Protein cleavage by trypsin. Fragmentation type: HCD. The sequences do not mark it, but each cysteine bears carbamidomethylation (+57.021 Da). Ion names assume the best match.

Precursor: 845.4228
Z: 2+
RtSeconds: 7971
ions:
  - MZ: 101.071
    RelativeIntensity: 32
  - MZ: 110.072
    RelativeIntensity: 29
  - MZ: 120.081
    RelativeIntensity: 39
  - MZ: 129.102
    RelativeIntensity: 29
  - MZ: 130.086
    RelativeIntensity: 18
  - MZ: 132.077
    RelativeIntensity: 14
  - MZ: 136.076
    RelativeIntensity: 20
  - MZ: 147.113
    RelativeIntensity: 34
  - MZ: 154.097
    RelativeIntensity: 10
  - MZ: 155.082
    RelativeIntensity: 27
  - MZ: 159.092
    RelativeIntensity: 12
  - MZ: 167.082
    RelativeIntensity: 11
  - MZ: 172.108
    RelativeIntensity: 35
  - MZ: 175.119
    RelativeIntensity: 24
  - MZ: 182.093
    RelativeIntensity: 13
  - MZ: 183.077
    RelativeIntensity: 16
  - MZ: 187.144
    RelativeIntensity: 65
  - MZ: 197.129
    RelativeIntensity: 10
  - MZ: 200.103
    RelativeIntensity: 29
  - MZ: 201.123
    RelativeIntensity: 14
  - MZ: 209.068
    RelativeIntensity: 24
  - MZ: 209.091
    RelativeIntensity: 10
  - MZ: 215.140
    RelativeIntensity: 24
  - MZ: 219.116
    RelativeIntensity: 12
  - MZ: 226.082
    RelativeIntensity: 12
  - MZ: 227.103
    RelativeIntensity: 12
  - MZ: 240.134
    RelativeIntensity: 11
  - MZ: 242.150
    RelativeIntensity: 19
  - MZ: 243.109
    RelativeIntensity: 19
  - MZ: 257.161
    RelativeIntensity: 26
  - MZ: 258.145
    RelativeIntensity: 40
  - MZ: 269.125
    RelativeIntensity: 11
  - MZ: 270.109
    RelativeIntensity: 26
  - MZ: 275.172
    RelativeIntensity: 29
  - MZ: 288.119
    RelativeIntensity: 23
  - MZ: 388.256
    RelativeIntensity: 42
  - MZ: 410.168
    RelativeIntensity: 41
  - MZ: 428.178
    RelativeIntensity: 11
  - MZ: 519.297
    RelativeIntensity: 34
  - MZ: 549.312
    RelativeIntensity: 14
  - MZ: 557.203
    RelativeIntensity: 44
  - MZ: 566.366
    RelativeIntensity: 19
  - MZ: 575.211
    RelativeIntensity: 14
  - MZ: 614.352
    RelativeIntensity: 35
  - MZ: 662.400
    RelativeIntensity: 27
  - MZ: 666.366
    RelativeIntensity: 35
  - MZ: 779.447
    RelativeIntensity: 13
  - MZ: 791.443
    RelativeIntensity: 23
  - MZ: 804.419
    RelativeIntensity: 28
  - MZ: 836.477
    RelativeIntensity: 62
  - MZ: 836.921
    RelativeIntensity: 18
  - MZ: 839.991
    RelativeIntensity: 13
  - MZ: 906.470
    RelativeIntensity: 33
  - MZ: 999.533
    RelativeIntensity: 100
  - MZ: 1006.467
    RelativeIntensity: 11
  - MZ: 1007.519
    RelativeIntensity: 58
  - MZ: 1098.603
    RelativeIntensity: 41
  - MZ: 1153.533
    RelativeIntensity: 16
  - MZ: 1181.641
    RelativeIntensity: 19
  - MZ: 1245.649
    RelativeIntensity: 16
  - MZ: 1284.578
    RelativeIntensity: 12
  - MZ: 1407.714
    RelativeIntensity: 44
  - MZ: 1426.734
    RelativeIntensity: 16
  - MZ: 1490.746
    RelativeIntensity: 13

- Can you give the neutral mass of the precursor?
  The value is 1688.831 Da, the product of (m/z − 1.00728) and 2.

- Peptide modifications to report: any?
  Yes; oxidation on M6.

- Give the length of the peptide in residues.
  15 amino acid residues.

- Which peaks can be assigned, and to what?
  147.113: y1 +K
275.172: y2 +Q
388.256: y3 +L
519.297: y4 +M
666.366: y5 +F
779.447: y6 +L
836.477: y7 +G
999.533: y8 +Y
1098.603: y9 +V
1245.649: y10 +M[Oxidation]
1490.746: y13 +SGT
200.103: b2 +QA
129.102: y1-18
130.086: y1-17
257.161: y2-18
258.145: y2-17
1181.641: y10-64
1426.734: y13-64
182.093: b2-18
183.077: b2-17
269.125: b3-18
270.109: b3-17
428.178: b5-17
575.211: b6-17
1006.467: b10-18
1153.533: b11-18
1284.578: b12-18
101.071: a1
172.108: a2
242.150: LQ internal
120.081: imm F
136.076: imm Y

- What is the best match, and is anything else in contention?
  QASGTM[Oxidation]VYGLFMLQK, 0.99

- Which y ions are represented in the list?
  y1, y2, y3, y4, y5, y6, y7, y8, y9, y10 and y13.

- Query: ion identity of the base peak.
  At m/z 999.533 the ion is y8, which denotes the last 8 residues (YGLFMLQK), charge 1+.